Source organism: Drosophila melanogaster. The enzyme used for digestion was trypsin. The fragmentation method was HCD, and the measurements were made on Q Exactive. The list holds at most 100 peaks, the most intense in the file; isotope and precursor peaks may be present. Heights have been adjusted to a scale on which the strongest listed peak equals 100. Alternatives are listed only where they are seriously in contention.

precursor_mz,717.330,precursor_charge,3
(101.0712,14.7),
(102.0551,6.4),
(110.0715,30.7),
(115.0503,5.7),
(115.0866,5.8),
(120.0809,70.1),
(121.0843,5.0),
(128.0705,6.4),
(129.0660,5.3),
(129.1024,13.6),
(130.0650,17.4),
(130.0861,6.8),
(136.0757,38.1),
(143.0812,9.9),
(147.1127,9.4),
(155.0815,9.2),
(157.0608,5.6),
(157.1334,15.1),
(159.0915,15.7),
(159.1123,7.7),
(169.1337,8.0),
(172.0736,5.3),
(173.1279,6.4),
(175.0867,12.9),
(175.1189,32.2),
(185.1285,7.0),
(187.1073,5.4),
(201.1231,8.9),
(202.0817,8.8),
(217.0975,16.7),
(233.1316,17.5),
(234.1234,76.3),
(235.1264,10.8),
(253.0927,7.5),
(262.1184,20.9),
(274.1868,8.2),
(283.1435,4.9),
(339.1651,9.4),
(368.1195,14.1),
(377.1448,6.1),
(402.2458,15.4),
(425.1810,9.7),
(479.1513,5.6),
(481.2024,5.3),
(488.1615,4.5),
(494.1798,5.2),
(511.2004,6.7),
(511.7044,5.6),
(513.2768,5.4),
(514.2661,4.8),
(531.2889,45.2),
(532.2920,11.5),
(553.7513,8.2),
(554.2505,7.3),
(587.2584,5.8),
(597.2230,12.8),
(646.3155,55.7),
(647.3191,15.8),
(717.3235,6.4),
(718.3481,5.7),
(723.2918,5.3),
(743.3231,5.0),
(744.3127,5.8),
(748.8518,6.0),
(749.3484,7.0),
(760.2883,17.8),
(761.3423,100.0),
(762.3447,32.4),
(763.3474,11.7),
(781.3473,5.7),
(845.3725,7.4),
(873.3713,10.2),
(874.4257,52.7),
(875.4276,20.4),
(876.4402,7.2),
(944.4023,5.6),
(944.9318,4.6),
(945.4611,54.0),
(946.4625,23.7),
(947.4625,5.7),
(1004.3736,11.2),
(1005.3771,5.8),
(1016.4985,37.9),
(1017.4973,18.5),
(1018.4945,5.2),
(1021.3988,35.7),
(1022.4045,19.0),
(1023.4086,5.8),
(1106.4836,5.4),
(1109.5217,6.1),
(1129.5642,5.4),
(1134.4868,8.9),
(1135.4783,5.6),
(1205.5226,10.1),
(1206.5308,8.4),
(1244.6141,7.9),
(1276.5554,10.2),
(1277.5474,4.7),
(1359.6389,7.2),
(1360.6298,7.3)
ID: NFYTQHDDIAALDDEQVR, confident, 99%
Monoisotopic mass: 2148.9712 Da
Share of listed intensity explained: 75%
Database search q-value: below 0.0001
From protein: ATP-dependent RNA helicase DDX42 (DmRH27, Q9VTC1)
Position in protein: 232-249
Precursor neutral mass: 2148.968 Da
Residues the ladder does not order: N1-F2, T4-Q5
Interpreted peaks:
ion	m/z
y1+	175.1189
y2+	274.1868
y3+	402.2458
y4+	531.2889
y5+	646.3155
y6+	761.3423
y7+	874.4257
y8+	945.4611
y9+	1016.4985
y11+	1244.6141
y12+	1359.6389
y13++	748.8518
y16++	944.9318
b2+	262.1184
b3+	425.1810
b8+	1021.3988
b8++	511.2004
b9+	1134.4868
b10+	1205.5226
b11+	1276.5554
y4-H2O+	513.2768
y4-NH3+	514.2661
y6-NH3+	744.3127
b8-NH3+	1004.3736
a2+	234.1234
a9+	1106.4836
int. AA-CO	115.0866
int. AA	143.0812
int. IA-CO	157.1334
int. IA	185.1285
int. HD	253.0927
int. HDD	368.1195
int. HDDI	481.2024
int. DDEQ	488.1615
imm Q	101.0712
imm E	102.0551
imm H	110.0715
imm F	120.0809
imm Y	136.0757
imm F iso1	121.0843
a2+ iso1	235.1264
b8++ iso1	511.7044
y4+ iso1	532.2920
y5+ iso1	647.3191
y13++ iso1	749.3484
y6+ iso1	762.3447
y6+ iso2	763.3474
y7+ iso1	875.4276
y8+ iso1	946.4625
y8+ iso2	947.4625
b8-NH3+ iso1	1005.3771
y9+ iso1	1017.4973
y9+ iso2	1018.4945
b8+ iso1	1022.4045
b8+ iso2	1023.4086
b10+ iso1	1206.5308